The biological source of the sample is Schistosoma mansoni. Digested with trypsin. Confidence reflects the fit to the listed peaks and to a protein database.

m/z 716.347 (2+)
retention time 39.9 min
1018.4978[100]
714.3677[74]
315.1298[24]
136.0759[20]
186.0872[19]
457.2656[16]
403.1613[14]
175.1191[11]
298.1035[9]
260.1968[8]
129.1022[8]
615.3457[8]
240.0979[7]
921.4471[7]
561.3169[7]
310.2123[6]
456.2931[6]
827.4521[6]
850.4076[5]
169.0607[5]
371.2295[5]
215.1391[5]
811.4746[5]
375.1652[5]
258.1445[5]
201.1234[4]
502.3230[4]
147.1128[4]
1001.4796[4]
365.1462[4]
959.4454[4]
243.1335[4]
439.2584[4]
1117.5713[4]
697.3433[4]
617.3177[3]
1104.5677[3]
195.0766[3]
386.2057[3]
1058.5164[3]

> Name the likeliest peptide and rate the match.
ANEVPASSDC[Carbamidomethyl]LLR
Chance of being right: 99%
Close rivals: none

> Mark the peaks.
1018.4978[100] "y(9)"
714.3677[74] "unassigned"
315.1298[24] "b(3)"
136.0759[20] "unassigned"
186.0872[19] "b(2)"
457.2656[16] "unassigned"
403.1613[14] "unassigned"
175.1191[11] "y(1)"
298.1035[9] "b(3)-17"
260.1968[8] "unassigned"
129.1022[8] "unassigned"
615.3457[8] "unassigned"
240.0979[7] "unassigned"
921.4471[7] "y(8)"
561.3169[7] "y(4)"
310.2123[6] "unassigned"
456.2931[6] "unassigned"
827.4521[6] "unassigned"
850.4076[5] "y(7)"
169.0607[5] "b(2)-17"
371.2295[5] "unassigned"
215.1391[5] "unassigned"
811.4746[5] "unassigned"
375.1652[5] "unassigned"
258.1445[5] "unassigned"
201.1234[4] "unassigned"
502.3230[4] "unassigned"
147.1128[4] "unassigned"
1001.4796[4] "y(9)-17"
365.1462[4] "unassigned"
959.4454[4] "unassigned"
243.1335[4] "unassigned"
439.2584[4] "unassigned"
1117.5713[4] "y(10)"
697.3433[4] "unassigned"
617.3177[3] "unassigned"
1104.5677[3] "unassigned"
195.0766[3] "unassigned"
386.2057[3] "unassigned"
1058.5164[3] "unassigned"

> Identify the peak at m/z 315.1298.
The identity of the m/z 315.1298 peak is b(3): the first 3 residues (ANE), charge 1+.

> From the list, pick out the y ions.
y1, y4, y7, y8, y9 and y10.

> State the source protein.
Ubiquitin-conjugating enzyme E2 Z (G4V774), residues 29 to 41.